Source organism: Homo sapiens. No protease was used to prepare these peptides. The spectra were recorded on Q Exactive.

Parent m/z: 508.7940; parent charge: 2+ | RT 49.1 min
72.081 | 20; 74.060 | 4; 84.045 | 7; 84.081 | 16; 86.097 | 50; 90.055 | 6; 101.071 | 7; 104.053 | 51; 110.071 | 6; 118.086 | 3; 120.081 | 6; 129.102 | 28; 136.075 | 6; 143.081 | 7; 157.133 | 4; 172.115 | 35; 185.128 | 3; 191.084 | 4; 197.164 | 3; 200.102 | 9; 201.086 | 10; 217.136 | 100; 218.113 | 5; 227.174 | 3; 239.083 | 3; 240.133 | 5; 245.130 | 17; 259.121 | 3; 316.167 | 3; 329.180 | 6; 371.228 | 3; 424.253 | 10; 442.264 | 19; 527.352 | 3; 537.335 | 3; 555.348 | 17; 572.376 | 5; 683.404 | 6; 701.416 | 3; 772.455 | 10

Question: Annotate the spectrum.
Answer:
- y1, 90.06
- y2, 218.11
- y5, 572.38
- y6, 701.42
- y7, 772.46
- b2, 245.13
- b3, 316.17
- y2-H2O, 200.10
- y2-NH3, 201.09
- y5-NH3, 555.35
- y6-H2O, 683.40
- a2, 217.14
- LA-CO internal, 157.13
- LA internal, 185.13
- LL internal, 227.17
- AEK internal, 329.18
- EKL internal, 371.23
- LAEK internal, 442.26
- imm. E-H2O, 84.05
- imm. K-NH3, 84.08
- imm. L/I, 86.10
- imm. Q, 101.07
- imm. M, 104.05

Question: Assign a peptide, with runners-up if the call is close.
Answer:
  MLAEKLLQA	confident

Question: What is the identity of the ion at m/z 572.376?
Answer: The m/z 572.376 peak is y5, meaning the last 5 residues (KLLQA), charge 1+.